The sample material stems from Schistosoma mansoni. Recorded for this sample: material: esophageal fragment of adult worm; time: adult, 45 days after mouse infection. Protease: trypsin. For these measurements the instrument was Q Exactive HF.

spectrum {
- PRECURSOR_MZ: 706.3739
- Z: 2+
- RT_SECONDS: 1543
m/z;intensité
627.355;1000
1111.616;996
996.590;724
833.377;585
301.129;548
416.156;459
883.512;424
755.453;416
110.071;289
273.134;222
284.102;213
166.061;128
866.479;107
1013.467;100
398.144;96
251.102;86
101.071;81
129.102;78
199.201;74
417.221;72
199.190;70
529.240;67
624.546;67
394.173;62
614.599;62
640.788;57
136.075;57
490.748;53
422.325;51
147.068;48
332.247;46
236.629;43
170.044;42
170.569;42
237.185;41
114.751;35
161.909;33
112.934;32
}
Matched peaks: y3 417.221; y5 627.355; y6 755.453; y7 883.512; y8 996.590; y9 1111.616; b2 301.129; b3 416.156; b4 529.240; y7-NH3 866.479; b3-H2O 398.144; a2 273.134; imm(Q) 101.071; imm(H) 110.071; imm(Y) 136.075
Peptide candidates:
#1 YHDLQKPLNQR (confidence 99%)
Modifications: none
Elemental formula: C62H98N20O18
Mass error: -2.5 ppm
Explained intensity: 73%
Bonds covered: 6 of 10
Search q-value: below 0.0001
Source protein: Spectrin alpha chain (A0A5K4F8H0)
Protein positions: 768-778
Taxon: Schistosoma mansoni
Precursor neutral mass: 1410.733 Da
Residues the ladder does not order: Y1-H2, P7-L8, N9-R11